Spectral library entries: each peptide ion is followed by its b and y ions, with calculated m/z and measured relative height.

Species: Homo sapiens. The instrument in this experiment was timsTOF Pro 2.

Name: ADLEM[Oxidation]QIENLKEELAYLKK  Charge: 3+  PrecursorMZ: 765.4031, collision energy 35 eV
m/z:300.155 h:64 id:b3
m/z:388.292 h:66 id:y3
m/z:429.198 h:58 id:b4
m/z:551.355 h:60 id:y4
m/z:576.233 h:45 id:b5
m/z:617.874 h:100 id:y10^2
m/z:622.392 h:27 id:y5
m/z:674.895 h:85 id:y11^2
m/z:704.292 h:38 id:b6
m/z:735.476 h:49 id:y6
m/z:739.417 h:85 id:y12^2
m/z:780.367 h:45 id:b13^2
m/z:795.959 h:70 id:y13^2
m/z:817.376 h:49 id:b7
m/z:859.988 h:46 id:y14^2
m/z:864.519 h:55 id:y7
m/z:933.506 h:72 id:y15^2
m/z:946.419 h:10 id:b8
m/z:993.562 h:63 id:y8
m/z:998.027 h:70 id:y16^2
m/z:1054.569 h:97 id:y17^2
m/z:1060.462 h:29 id:b9
m/z:1112.083 h:58 id:y18^2
m/z:1121.656 h:38 id:y9
m/z:1173.546 h:31 id:b10
m/z:1348.783 h:37 id:y11

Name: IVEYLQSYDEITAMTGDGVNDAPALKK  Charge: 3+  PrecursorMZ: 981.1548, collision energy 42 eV
m/z:314.213 h:20 id:y6^2
m/z:342.202 h:64 id:b3
m/z:505.266 h:43 id:b4
m/z:556.382 h:44 id:y5
m/z:564.306 h:44 id:y11^2
m/z:618.350 h:89 id:b5
m/z:627.419 h:31 id:y6
m/z:746.408 h:43 id:b6
m/z:833.440 h:17 id:b7
m/z:856.489 h:24 id:y8
m/z:973.480 h:39 id:y19^2
m/z:1012.579 h:42 id:y10
m/z:1055.012 h:36 id:y20^2
m/z:1098.528 h:27 id:y21^2
m/z:1127.605 h:9 id:y11
m/z:1162.557 h:100 id:y22^2
m/z:1219.099 h:42 id:y23^2
m/z:1285.675 h:63 id:y13
m/z:1300.631 h:36 id:y24^2
m/z:1365.152 h:27 id:y25^2
m/z:1416.715 h:48 id:y14

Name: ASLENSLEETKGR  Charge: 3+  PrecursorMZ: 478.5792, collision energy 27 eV
m/z:360.188 h:13 id:y6^2
m/z:360.235 h:10 id:y3
m/z:401.203 h:9 id:b4
m/z:416.730 h:27 id:y7^2
m/z:460.246 h:21 id:y8^2
m/z:461.283 h:29 id:y4
m/z:517.267 h:31 id:y9^2
m/z:581.789 h:83 id:y10^2
m/z:590.326 h:69 id:y5
m/z:602.278 h:10 id:b6
m/z:630.309 h:8 id:b12^2
m/z:638.331 h:41 id:y11^2
m/z:681.847 h:37 id:y12^2
m/z:719.368 h:100 id:y6
m/z:832.452 h:27 id:y7
m/z:919.484 h:30 id:y8
m/z:1033.527 h:8 id:y9
m/z:1162.570 h:9 id:y10
m/z:1275.654 h:4 id:y11

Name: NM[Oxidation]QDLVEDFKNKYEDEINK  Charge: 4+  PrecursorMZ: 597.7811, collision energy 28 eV
m/z:262.086 h:27 id:b2
m/z:374.240 h:60 id:y3
m/z:505.171 h:19 id:b4
m/z:576.780 h:52 id:y9^2
m/z:618.255 h:77 id:b5
m/z:618.309 h:40 id:y5
m/z:714.362 h:93 id:y11^2
m/z:717.324 h:69 id:b6
m/z:747.352 h:9 id:y6
m/z:771.875 h:100 id:y12^2
m/z:836.397 h:56 id:y13^2
m/z:885.904 h:50 id:b14^2
m/z:885.931 h:62 id:y14^2
m/z:910.415 h:45 id:y7
m/z:1038.510 h:52 id:y8
m/z:1152.553 h:19 id:y9

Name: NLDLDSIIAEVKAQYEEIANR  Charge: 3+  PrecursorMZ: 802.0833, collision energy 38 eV
m/z:343.161 h:11 id:b3
m/z:360.199 h:71 id:y3
m/z:366.188 h:64 id:y6^2
m/z:456.245 h:34 id:b4
m/z:658.304 h:64 id:b6
m/z:660.849 h:67 id:y11^2
m/z:817.431 h:29 id:y14^2
m/z:894.432 h:11 id:y7
m/z:975.002 h:100 id:y17^2
m/z:1022.490 h:51 id:y8
m/z:1031.544 h:83 id:y18^2
m/z:1089.058 h:92 id:y19^2
m/z:1221.622 h:14 id:y10
m/z:1320.691 h:60 id:y11

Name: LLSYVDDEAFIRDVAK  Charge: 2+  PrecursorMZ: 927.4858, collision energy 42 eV
m/z:588.346 h:54 id:y5
m/z:691.366 h:77 id:b6
m/z:806.393 h:66 id:b7
m/z:848.499 h:84 id:y7
m/z:1048.579 h:70 id:y9
m/z:1163.605 h:100 id:y10
m/z:1278.632 h:43 id:y11

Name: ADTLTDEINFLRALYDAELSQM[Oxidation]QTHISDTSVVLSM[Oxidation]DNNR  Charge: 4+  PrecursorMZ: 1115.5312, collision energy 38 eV
m/z:403.205 h:77 id:y3
m/z:665.267 h:52 id:y5
m/z:695.354 h:66 id:b12^2
m/z:730.873 h:56 id:b13^2
m/z:752.299 h:69 id:y6
m/z:787.415 h:100 id:b14^2
m/z:859.404 h:78 id:b8
m/z:865.383 h:27 id:y7
m/z:964.452 h:55 id:y8
m/z:1063.520 h:46 id:y9
m/z:1148.021 h:22 id:y20^2

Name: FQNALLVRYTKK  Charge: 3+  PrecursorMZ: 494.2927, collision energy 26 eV
m/z:275.208 h:15 id:y2
m/z:276.134 h:16 id:b2
m/z:376.255 h:4 id:y3
m/z:390.177 h:21 id:b3
m/z:397.748 h:36 id:y6^2
m/z:454.290 h:29 id:y7^2
m/z:510.832 h:32 id:y8^2
m/z:539.319 h:4 id:y4
m/z:546.350 h:40 id:y9^2
m/z:574.298 h:8 id:b5
m/z:603.372 h:100 id:y10^2
m/z:667.401 h:25 id:y11^2
m/z:695.420 h:20 id:y5
m/z:786.451 h:8 id:b7
m/z:794.488 h:28 id:y6
m/z:907.572 h:9 id:y7
m/z:1020.656 h:18 id:y8
m/z:1091.693 h:9 id:y9

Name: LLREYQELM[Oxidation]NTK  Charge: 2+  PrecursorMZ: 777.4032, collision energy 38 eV
m/z:248.160 h:72 id:y2
m/z:383.277 h:94 id:b3
m/z:622.323 h:47 id:y5
m/z:675.382 h:78 id:b5
m/z:751.365 h:85 id:y6
m/z:803.441 h:38 id:b6
m/z:932.484 h:71 id:b7
m/z:1045.568 h:32 id:b8
m/z:1171.530 h:100 id:y9
m/z:1192.603 h:29 id:b9
m/z:1407.694 h:99 id:b11

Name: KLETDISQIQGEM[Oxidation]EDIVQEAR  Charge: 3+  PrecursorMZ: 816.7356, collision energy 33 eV
m/z:246.156 h:36 id:y2
m/z:371.229 h:37 id:b3
m/z:375.199 h:5 id:y3
m/z:394.213 h:15 id:b7^2
m/z:458.243 h:80 id:b8^2
m/z:472.277 h:71 id:b4
m/z:480.243 h:36 id:y8^2
m/z:503.257 h:77 id:y4
m/z:514.785 h:56 id:b9^2
m/z:553.761 h:63 id:y9^2
m/z:578.814 h:43 id:b10^2
m/z:587.304 h:57 id:b5
m/z:602.326 h:79 id:y5
m/z:607.325 h:45 id:b11^2
m/z:618.282 h:53 id:y10^2
m/z:646.793 h:29 id:y11^2
m/z:671.846 h:41 id:b12^2
m/z:700.388 h:37 id:b6
m/z:710.822 h:59 id:y12^2
m/z:715.410 h:54 id:y6
m/z:745.364 h:71 id:b13^2
m/z:767.364 h:71 id:y13^2
m/z:787.420 h:26 id:b7
m/z:809.885 h:25 id:b14^2
m/z:830.437 h:28 id:y7
m/z:831.394 h:33 id:y14^2
m/z:867.399 h:28 id:b15^2
m/z:874.910 h:67 id:y15^2
m/z:915.478 h:100 id:b8
m/z:923.941 h:71 id:b16^2
m/z:931.452 h:16 id:y16^2
m/z:959.479 h:34 id:y8
m/z:973.475 h:21 id:b17^2
m/z:988.965 h:26 id:y17^2
m/z:1028.562 h:100 id:b9
m/z:1037.504 h:24 id:b18^2
m/z:1039.489 h:32 id:y18^2
m/z:1102.025 h:25 id:b19^2
m/z:1106.515 h:27 id:y9
m/z:1156.621 h:18 id:b10
m/z:1160.552 h:14 id:y20^2
m/z:1213.642 h:38 id:b11
m/z:1235.557 h:33 id:y10
m/z:1292.579 h:26 id:y11
m/z:1342.685 h:24 id:b12
m/z:1420.637 h:5 id:y12
m/z:1489.720 h:4 id:b13

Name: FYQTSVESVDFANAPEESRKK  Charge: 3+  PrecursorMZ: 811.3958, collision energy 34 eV
m/z:311.139 h:71 id:b2
m/z:437.243 h:8 id:y7^2
m/z:439.198 h:48 id:b3
m/z:472.762 h:100 id:y8^2
m/z:518.341 h:35 id:y4
m/z:540.245 h:18 id:b4
m/z:627.277 h:60 id:b5
m/z:696.349 h:50 id:y12^2
m/z:726.346 h:8 id:b6
m/z:745.884 h:47 id:y13^2
m/z:789.400 h:39 id:y14^2
m/z:853.921 h:59 id:y15^2
m/z:873.479 h:29 id:y7
m/z:903.455 h:57 id:y16^2
m/z:942.420 h:55 id:b8
m/z:944.516 h:39 id:y8
m/z:946.971 h:66 id:y17^2
m/z:997.495 h:53 id:y18^2
m/z:1061.524 h:59 id:y19^2
m/z:1129.596 h:39 id:y10
m/z:1143.056 h:39 id:y20^2
m/z:1143.537 h:65 id:b20^2
m/z:1276.664 h:9 id:y11